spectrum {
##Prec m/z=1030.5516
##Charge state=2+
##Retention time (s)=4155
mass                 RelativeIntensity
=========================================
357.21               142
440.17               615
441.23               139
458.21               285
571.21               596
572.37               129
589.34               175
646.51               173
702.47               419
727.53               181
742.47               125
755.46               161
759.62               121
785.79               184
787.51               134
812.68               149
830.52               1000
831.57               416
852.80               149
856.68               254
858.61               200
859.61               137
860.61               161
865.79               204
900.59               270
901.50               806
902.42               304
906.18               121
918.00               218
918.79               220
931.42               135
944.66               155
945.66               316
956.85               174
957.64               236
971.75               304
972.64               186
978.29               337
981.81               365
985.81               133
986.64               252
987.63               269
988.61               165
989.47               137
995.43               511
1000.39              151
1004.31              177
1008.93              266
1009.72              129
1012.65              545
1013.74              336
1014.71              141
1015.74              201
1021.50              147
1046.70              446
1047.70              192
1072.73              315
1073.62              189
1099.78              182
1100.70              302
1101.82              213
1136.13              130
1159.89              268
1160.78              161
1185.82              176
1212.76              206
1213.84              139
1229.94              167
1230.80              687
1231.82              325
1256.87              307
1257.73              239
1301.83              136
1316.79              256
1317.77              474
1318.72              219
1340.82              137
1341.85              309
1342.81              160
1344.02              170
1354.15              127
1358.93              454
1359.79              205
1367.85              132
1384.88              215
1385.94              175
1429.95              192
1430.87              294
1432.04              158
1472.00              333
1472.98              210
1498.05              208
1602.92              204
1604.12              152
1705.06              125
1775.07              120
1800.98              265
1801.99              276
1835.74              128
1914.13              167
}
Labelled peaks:
| m/z | ion |
|---|---|
| 646.51 | y5 |
| 759.62 | y6 +L |
| 945.66 | y8 +DA |
| 1046.70 | y9 +T |
| 1159.89 | y10 +I |
| 1230.80 | y11 +A |
| 1358.93 | y12 +Q |
| 1472.00 | y13 +I |
| 1602.92 | y14 +M |
| 852.80 | y15 2+ +T |
| 357.21 | b3 +[+26.0157]-AQM |
| 458.21 | b4 +T |
| 589.34 | b5 +M |
| 702.47 | b6 +I |
| 830.52 | b7 +Q |
| 901.50 | b8 +A |
| 1301.83 | b12 |
| 1800.98 | b16 |
| 1914.13 | b17 +L |
| 1340.82 | y12-H2O |
| 1341.85 | y12-NH3 |
| 986.64 | a9 |
| 1212.76 | b11-H2O or y11-H2O |
| 831.57 | b7 M+1 |
| 902.42 | b8 M+1 |
| 1047.70 | y9 M+1 |
| 1160.78 | y10 M+1 |
| 1231.82 | y11 M+1 |
| 1342.81 | y12-NH3 M+1 |
| 1359.79 | y12 M+1 |
| 1472.98 | y13 M+1 |
| 1801.99 | b16 M+1 |
Likeliest peptide: [+26.0157]-AQMTMIQAITDALRTELK, 90%
Modifications: an acetaldehyde adduct on the N-terminus
Monoisotopic mass: 2059.0806 Da
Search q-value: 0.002
Taxon: Bacillus subtilis
Observed mass: 2059.089 Da

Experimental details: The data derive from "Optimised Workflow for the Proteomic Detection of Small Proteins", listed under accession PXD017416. The sample was prepared from Bacillus subtilis subsp. subtilis str. 168. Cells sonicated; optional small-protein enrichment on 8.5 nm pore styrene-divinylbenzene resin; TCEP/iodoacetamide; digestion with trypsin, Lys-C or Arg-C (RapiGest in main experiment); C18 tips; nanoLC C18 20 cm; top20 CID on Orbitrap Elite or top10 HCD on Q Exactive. Recorded for this sample: strain: 168 trp+; material: cells (intracellular proteins); extract: Lys-C digest; method: LTQ Orbitrap Elite, CID. Digestion: trypsin. Fragment ions were generated by CID. MS2 resolution: low (0.5 m/z tolerance).